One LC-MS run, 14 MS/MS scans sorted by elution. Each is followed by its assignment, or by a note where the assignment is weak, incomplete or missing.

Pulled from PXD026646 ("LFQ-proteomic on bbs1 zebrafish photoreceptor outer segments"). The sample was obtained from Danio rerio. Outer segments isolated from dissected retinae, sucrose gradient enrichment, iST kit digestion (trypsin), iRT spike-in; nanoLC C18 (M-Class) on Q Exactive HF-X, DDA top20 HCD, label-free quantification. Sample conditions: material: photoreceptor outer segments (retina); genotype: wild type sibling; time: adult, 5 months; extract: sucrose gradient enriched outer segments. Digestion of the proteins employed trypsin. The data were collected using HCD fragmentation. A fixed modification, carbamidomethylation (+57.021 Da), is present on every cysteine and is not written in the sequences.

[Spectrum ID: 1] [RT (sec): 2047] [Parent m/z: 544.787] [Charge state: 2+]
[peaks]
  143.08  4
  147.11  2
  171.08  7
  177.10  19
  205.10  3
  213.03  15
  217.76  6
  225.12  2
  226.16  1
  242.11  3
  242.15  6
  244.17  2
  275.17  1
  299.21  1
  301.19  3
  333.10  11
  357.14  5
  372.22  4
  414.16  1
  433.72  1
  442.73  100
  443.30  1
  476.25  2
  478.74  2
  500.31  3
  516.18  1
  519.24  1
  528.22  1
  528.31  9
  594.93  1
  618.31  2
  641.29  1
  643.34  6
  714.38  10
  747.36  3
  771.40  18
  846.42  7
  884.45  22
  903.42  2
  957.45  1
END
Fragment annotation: {"147.11": "y1", "275.17": "y3", "519.24": "y5", "618.31": "y6", "747.36": "y7", "846.42": "y8", "242.15": "b2", "884.45": "b8", "957.45": "y9-NH3", "478.74": "y9-H2O++", "225.12": "b2-NH3"}
Leading candidate: LQVEVDEAGK picked at isotope +1
Match confidence: 99%
Mods: none; Share of listed intensity explained: 17%; Precursor neutral mass: 1087.559 Da (M+1 peak); Stretches of unproven order: L1-Q2, D6-E7

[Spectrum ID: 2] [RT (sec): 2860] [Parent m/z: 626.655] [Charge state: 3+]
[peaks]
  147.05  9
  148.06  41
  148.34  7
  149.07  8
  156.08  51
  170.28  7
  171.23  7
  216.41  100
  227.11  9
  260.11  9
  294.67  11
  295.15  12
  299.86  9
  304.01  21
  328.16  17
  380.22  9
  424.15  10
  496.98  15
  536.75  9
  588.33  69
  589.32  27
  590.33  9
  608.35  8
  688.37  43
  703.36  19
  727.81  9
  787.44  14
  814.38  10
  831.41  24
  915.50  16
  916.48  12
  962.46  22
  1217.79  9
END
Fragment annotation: {"588.33": "y6", "294.67": "y6++", "703.36": "y7", "831.41": "y8", "962.46": "y9", "295.15": "b5++", "688.37": "b6", "787.44": "b7", "915.50": "b8", "814.38": "y8-NH3", "536.75": "y10-H2O++"}
Leading candidate: KLEAM(+15.99)VVQMQDPSTGVK picked at isotope +1
Match confidence: 90%
Mods: oxidation on M5; Share of listed intensity explained: 38%; Precursor neutral mass: 1876.943 Da (M+1 peak); Stretches of unproven order: K1-M5, P12-K17

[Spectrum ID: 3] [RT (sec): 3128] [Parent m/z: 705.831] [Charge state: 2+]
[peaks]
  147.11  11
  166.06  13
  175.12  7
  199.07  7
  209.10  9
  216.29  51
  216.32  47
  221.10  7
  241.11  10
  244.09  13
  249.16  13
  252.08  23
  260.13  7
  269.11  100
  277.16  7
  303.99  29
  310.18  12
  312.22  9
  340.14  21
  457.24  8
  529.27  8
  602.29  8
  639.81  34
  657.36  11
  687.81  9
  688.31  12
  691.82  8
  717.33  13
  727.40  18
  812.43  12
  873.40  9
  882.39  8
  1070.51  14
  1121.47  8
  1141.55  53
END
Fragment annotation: {"147.11": "y1", "310.18": "y2", "457.24": "y3", "812.43": "y7", "1070.51": "y9", "1141.55": "y10", "639.81": "y11++", "269.11": "b2", "340.14": "b3", "241.11": "a2", "209.10": "int HA"}
Leading candidate: MHAEEGLNAFYK picked at isotope +1
Match confidence: 99%
Mods: none; Share of listed intensity explained: 45%; Precursor neutral mass: 1409.647 Da (M+1 peak); Stretches of unproven order: G6-A9

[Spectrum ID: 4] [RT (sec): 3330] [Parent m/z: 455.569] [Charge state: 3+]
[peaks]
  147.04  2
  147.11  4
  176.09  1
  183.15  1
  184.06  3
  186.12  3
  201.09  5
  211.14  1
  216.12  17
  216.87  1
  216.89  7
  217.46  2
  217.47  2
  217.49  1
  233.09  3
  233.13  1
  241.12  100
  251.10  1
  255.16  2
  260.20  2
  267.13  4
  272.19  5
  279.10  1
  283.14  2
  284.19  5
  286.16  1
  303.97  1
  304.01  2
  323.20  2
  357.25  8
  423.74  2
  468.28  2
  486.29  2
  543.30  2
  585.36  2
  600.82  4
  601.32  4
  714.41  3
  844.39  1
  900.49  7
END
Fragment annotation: {"147.11": "y1", "260.20": "y2", "357.25": "y3", "486.29": "y4", "585.36": "y5", "714.41": "y6", "900.49": "y7", "543.30": "y9++", "600.82": "y10++", "279.10": "b2", "468.28": "y4-H2O", "251.10": "a2", "601.32": "y10++ iso1"}
Leading candidate: YDGKWEVEPLK picked at isotope +1
Match confidence: 99%
Mods: none; Share of listed intensity explained: 19%; Precursor neutral mass: 1363.685 Da (M+1 peak); Stretches of unproven order: G3-K4

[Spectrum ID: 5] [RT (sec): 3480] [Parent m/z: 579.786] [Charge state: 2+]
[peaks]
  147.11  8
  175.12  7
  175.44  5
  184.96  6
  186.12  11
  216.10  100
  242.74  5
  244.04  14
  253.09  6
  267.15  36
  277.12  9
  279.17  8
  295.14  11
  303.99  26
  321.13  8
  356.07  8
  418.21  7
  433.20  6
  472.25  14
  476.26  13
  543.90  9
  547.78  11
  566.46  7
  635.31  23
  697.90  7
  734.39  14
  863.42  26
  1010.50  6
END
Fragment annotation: {"147.11": "y1", "472.25": "y5", "635.31": "y6", "734.39": "y7", "863.42": "y8", "1010.50": "y9", "295.14": "b2", "267.15": "a2"}
Leading candidate: FFEVYGNGPK picked at isotope +1
Match confidence: 99%
Mods: none; Share of listed intensity explained: 33%; Precursor neutral mass: 1157.557 Da (M+1 peak); Stretches of unproven order: G6-P9

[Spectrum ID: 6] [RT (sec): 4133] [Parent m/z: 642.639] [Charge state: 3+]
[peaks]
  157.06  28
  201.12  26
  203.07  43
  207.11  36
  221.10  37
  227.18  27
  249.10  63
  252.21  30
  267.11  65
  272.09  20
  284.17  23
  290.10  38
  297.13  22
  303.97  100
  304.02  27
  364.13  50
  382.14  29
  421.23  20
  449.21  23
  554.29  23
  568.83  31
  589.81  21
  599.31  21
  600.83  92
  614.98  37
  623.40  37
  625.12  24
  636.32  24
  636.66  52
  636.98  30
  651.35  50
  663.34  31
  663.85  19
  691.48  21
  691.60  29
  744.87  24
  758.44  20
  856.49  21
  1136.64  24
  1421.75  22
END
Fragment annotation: {"284.17": "y2", "421.23": "y3", "554.29": "y9++", "589.81": "y10++", "663.34": "y11++", "744.87": "y12++", "203.07": "b2", "290.10": "b3", "272.09": "b3-H2O"}
Leading candidate: SDSFYFANNTLIMHHK picked at isotope +1
Match confidence: 99%
Mods: none; Share of listed intensity explained: 18%; Precursor neutral mass: 1924.895 Da (M+1 peak); Stretches of unproven order: S1-D2, N8-M13, H15-K16

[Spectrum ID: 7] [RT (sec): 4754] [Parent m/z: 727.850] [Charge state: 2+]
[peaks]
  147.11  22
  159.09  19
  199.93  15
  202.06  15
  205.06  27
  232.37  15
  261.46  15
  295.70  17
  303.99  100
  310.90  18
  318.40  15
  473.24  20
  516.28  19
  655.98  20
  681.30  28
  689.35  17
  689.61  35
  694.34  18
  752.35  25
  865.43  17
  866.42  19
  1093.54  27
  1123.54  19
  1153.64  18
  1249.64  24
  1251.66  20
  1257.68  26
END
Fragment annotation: {"147.11": "y1", "752.35": "y6", "865.43": "y7", "1093.54": "y9", "1249.64": "y11", "205.06": "b2"}
Leading candidate: GM(+15.99)GVDLLAFEEEK picked at isotope +1
Match confidence: 99%
Mods: oxidation on M2; Share of listed intensity explained: 23%; Precursor neutral mass: 1453.685 Da (M+1 peak); Stretches of unproven order: G1-M2, G3-V4, D5-L6, A8-E12

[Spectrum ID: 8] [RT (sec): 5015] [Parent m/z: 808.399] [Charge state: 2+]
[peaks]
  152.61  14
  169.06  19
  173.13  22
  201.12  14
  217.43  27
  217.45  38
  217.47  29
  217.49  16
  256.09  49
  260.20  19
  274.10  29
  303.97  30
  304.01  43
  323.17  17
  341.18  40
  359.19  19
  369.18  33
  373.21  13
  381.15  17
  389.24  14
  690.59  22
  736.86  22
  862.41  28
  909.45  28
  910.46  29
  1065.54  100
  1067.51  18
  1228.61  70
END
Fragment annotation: {"260.20": "y2", "389.24": "y3", "909.45": "y7", "1065.54": "y9", "1228.61": "y10", "274.10": "b3", "169.06": "b2-H2O", "256.09": "b3-H2O", "369.18": "b4-H2O", "173.13": "int SI-CO", "201.12": "int SI", "910.46": "y7 iso1"}
Leading candidate: EGSIYGVDEYLEIK picked at isotope +1
Match confidence: 90%
Mods: none; Share of listed intensity explained: 52%; Precursor neutral mass: 1614.783 Da (M+1 peak); Stretches of unproven order: E1-S3, G6-V7, D8-L11, I13-K14

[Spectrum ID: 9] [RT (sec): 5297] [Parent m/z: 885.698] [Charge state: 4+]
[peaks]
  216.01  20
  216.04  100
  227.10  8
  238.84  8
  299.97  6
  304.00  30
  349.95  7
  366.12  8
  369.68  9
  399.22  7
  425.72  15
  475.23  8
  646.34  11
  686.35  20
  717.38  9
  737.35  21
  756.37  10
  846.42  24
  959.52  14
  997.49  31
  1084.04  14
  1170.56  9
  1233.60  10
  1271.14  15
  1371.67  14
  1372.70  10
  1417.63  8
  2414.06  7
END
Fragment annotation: {"646.34": "y5", "717.38": "y6", "846.42": "y7", "959.52": "y8", "1371.67": "y12", "686.35": "y12++", "1271.14": "y22++", "997.49": "b10", "1084.04": "b20++", "1233.60": "b23++", "737.35": "b8-H2O", "425.72": "b9-H2O++", "227.10": "int EP"}
Leading candidate: HGTSITASLEPETFKPNLNEPSDLLEAEQIEK picked at isotope +2
Match confidence: 60%
Not ruled out: other - 40%
Precursor neutral mass: 3538.763 Da (M+2 peak)

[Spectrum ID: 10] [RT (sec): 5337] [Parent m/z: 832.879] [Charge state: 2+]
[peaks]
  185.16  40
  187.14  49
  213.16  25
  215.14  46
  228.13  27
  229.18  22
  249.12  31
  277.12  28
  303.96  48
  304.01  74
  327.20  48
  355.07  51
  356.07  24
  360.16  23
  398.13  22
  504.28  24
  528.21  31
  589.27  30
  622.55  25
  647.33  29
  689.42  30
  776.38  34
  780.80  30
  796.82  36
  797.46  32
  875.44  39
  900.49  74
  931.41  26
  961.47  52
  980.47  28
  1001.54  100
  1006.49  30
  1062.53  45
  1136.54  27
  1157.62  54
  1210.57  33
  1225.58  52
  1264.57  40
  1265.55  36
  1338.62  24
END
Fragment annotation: {"647.33": "y6", "776.38": "y7", "875.44": "y8", "1006.49": "y9", "1264.57": "y11"}
Leading candidate: GDGGLEEMVEELNSGK picked at isotope +1
Match confidence: 90%
Mods: none; Share of listed intensity explained: 11%; Precursor neutral mass: 1663.743 Da (M+1 peak); Stretches of unproven order: G1-L5, E11-K16

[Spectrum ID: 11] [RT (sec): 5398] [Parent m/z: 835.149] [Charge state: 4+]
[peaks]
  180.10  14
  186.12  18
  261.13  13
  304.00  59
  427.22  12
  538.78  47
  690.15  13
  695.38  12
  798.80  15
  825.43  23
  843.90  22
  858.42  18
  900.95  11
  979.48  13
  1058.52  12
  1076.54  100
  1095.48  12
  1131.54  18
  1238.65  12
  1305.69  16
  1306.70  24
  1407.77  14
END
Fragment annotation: {"979.48": "y9", "1076.54": "y10", "538.78": "y10++", "858.42": "b8", "1238.65": "b12", "843.90": "b16++", "1058.52": "y10-H2O", "261.13": "int IM(+15.99)"}
Leading candidate: GHHVAQLDPLGIM(+15.99)DADLDSCVPTDIITSSDK picked at isotope +1
Match confidence: 60%
Not ruled out: other - 40%
Precursor neutral mass: 3336.567 Da (M+1 peak)

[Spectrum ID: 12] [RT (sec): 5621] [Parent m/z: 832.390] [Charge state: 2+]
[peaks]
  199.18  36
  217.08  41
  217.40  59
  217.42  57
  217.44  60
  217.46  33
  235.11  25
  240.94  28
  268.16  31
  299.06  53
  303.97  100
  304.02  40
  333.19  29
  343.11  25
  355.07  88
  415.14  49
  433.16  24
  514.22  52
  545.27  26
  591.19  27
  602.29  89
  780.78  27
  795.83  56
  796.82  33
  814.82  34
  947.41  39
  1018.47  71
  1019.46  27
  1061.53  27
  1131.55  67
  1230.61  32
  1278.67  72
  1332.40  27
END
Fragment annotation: {"333.19": "y2", "545.27": "y4", "602.29": "y5", "947.41": "y8", "1018.47": "y9", "1131.55": "y10", "1230.61": "y11", "217.08": "b2", "433.16": "b4", "415.14": "b4-H2O", "514.22": "b5-H2O"}
Leading candidate: DTESVIADMVGPDWK picked at isotope +1
Match confidence: 99%
Mods: none; Share of listed intensity explained: 35%; Precursor neutral mass: 1662.765 Da (M+1 peak); Stretches of unproven order: D1-T2, E3-S4, D8-V10, P12-D13, W14-K15

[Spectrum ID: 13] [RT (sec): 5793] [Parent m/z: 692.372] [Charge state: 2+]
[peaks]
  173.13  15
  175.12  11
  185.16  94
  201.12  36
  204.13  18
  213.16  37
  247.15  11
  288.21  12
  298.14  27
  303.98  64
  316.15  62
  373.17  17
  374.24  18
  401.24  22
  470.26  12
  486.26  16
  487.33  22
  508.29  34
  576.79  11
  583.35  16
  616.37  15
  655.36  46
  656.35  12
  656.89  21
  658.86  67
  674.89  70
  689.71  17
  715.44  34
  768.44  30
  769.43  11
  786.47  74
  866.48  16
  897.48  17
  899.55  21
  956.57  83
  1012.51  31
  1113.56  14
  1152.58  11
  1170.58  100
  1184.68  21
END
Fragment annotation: {"175.12": "y1", "288.21": "y2", "508.29": "y4", "655.36": "y5", "768.44": "y6", "897.48": "y7", "1012.51": "y8", "1113.56": "y9", "1170.58": "y10", "213.16": "b2", "486.26": "b5", "1152.58": "y10-H2O", "576.79": "y10-H2O++", "185.16": "a2"}
Leading candidate: VLGTDELFGYLR picked at isotope +1
Match confidence: 99%
Mods: none; Share of listed intensity explained: 37%; Precursor neutral mass: 1382.729 Da (M+1 peak); Stretches of unproven order: V1-L2, G9-Y10

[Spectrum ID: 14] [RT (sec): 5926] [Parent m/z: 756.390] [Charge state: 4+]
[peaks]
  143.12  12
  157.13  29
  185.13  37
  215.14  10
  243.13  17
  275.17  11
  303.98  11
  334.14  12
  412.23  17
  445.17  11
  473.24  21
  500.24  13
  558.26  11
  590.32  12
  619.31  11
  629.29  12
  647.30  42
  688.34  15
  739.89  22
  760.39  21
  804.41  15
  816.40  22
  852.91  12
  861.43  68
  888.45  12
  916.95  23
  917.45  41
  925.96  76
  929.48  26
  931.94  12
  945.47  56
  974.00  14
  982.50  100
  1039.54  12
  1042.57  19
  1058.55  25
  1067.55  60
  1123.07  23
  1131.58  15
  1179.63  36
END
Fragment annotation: {"275.17": "y2", "412.23": "y3", "688.34": "y5", "816.40": "y6", "929.48": "y7", "1042.57": "y8", "1179.63": "y9", "590.32": "y9++", "739.89": "y12++", "804.41": "y13++", "861.43": "y14++", "925.96": "y15++", "982.50": "y16++", "1067.55": "y18++", "1131.58": "y19++", "185.13": "b2", "500.24": "b5", "647.30": "b6", "760.39": "b7", "888.45": "b8", "945.47": "b9", "1058.55": "b10", "852.91": "y14-NH3++", "916.95": "y15-H2O++", "917.45": "y15-NH3++", "1123.07": "y19-NH3++", "629.29": "b6-H2O", "157.13": "a2", "619.31": "a6", "215.14": "int LE-CO", "243.13": "int LE", "334.14": "int GEF"}
Leading candidate: LAEGEFIQGILENEDAIHLIQFEHQK picked at isotope +1
Match confidence: 99%
Mods: none; Share of listed intensity explained: 90%; Precursor neutral mass: 3021.531 Da (M+1 peak); Stretches of unproven order: L1-A2, E3-E5, D15-I17, F22-E23, Q25-K26